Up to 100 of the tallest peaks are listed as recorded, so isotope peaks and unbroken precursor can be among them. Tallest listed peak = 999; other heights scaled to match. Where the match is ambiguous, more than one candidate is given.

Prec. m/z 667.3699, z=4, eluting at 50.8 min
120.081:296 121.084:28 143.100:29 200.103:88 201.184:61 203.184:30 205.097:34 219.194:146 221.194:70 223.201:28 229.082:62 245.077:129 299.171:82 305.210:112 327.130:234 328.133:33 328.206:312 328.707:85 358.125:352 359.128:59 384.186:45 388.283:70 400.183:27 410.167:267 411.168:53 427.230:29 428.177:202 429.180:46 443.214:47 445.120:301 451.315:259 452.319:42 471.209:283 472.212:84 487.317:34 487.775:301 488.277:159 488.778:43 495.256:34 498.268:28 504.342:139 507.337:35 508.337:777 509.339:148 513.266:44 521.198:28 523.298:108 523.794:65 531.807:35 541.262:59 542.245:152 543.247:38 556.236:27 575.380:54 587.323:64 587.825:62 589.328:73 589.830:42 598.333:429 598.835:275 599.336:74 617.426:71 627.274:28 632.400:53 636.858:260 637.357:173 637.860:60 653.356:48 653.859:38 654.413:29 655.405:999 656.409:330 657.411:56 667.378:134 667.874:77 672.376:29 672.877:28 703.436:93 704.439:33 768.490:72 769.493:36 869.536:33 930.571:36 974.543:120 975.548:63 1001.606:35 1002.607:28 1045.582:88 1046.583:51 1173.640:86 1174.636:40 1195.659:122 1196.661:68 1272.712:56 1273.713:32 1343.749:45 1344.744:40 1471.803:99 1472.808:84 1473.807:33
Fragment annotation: y3 at 655.405, y2 at 508.337, y9^2+ at 598.333, b3 at 358.125, y3 isotope at 656.409, y3^2+ at 328.206, b6^2+ at 487.775, b4 at 471.209, y9^2+ isotope at 598.835, b9^2+ at 636.858, y1 at 451.315, int. PGGD at 327.130, int. PGGDT at 428.177, b9^2+ isotope at 637.357, b6^2+ isotope at 488.277, b5 at 542.245, y2 isotope at 509.339, int. AK[iTRAQ8plex] at 504.342, parent^4+ at 667.378, int. DE at 245.077, y9 at 1195.659, b6 at 974.543, tag ion at 305.210, b7^2+ at 523.298, b11 at 1471.803, int. AK[iTRAQ8plex]AQ at 703.436, b7 at 1045.582, int. AQ at 200.103, b8 at 1173.640, y3^2+ isotope at 328.707, b4 isotope at 472.212, b11 isotope at 1472.808, int. AQV at 299.171, y9^2+ 2nd isotope at 599.336, y9-H2O^2+ at 589.328, y4 at 768.490, int. IAK[iTRAQ8plex] at 617.426, y9 isotope at 1196.661, b7^2+ isotope at 523.794, b8^2+ at 587.323, b6 isotope at 975.548, b8^2+ isotope at 587.825, b2 at 229.082, b9^2+ 2nd isotope at 637.860, int. PGGDTI at 541.262, b3 isotope at 359.128, b9 at 1272.712, y3 2nd isotope at 657.411, int. AK[iTRAQ8plex]A at 575.380, int. K[iTRAQ8plex]AQ at 632.400, b7 isotope at 1046.583, y10-H2O^2+ at 653.356, a4 at 443.214, int. PGGDT isotope at 429.180, b10 at 1343.749, b6^2+ 2nd isotope at 488.778, y1 isotope at 452.319, y9-H2O^2+ isotope at 589.830, b8 isotope at 1174.636, b10 isotope at 1344.744, y10-H2O^2+ isotope at 653.859, b5 isotope at 543.247, y4 isotope at 769.493, int. FG at 205.097, y5 at 869.536, int. PGGD isotope at 328.133, b11 2nd isotope at 1473.807, int. AK[iTRAQ8plex]AQ isotope at 704.439, b9 isotope at 1273.713, b10^2+ at 672.376, int. QVAQ at 427.230, b10^2+ isotope at 672.877
Suggested sequence: [Acetyl]-ADEIAK[iTRAQ8plex]AQVAQPGGDTIFGK[iTRAQ8plex] (99%)
Mass error: -1.2 ppm | Bonds covered: 15 of 19 | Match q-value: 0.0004 | Protein match: Adenosine 5'-monophosphoramidase HINT1 (Hint1, P62959) | Protein positions: 2-21 | Order not fixed by the main ion series: A1-D2, P12-D15

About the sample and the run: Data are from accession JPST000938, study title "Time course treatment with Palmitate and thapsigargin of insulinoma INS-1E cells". The sample material stems from Rattus rattus. Recorded for this sample: material: INS-1E insulinoma cells; strain: INS-1E. The digesting enzyme was trypsin. The measurements used LTQ Orbitrap Velos as the mass spectrometer and HCD for fragmentation.